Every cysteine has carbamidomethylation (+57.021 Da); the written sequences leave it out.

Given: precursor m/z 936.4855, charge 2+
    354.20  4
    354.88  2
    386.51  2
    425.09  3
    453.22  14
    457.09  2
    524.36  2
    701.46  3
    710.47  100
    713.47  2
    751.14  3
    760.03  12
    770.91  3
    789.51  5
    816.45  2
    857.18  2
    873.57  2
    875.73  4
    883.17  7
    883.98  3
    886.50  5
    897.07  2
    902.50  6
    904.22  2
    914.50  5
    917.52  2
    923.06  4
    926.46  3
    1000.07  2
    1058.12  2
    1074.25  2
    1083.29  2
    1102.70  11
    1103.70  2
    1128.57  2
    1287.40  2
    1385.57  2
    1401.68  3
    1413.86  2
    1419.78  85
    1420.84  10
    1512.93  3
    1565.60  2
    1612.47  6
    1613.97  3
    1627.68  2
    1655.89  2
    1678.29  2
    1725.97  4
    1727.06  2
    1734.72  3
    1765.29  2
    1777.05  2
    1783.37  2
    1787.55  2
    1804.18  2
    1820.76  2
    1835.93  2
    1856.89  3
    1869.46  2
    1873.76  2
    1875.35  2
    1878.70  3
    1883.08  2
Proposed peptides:
#1 [-17.0265]-QEIVPGYSLLEDGEVLK (0.99)
Molecular formula: C85H134N18O29
Calculated monoisotopic mass: 1870.9564 Da
Intensity explained: 69%
Cleavages seen: 7 of 16
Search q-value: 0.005
Order not fixed by the main ion series: Q1-E2, P5-Y7, S8-L9, E11-L16
What each peak is: 710.47 (y13(2+)); 1419.78 (y13); 453.22 (b4); 760.03 (y14(2+)); 1102.70 (y10); 1420.84 (y13 iso1); 902.50 (y8); 789.51 (y7); 1725.97 (b16); 354.20 (b3); 701.46 (y13-H2O(2+)); 1613.97 (y15-H2O); 1401.68 (y13-H2O); 1727.06 (b16 iso1); 816.45 (y15(2+)); 1103.70 (y10 iso1)

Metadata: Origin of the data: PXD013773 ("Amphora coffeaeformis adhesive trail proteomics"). The sample material stems from Amphora coffeiformis. The sample: material: adhesive trail material. Digestion: trypsin. Fragments were measured at unit resolution, so match them within 0.5 m/z.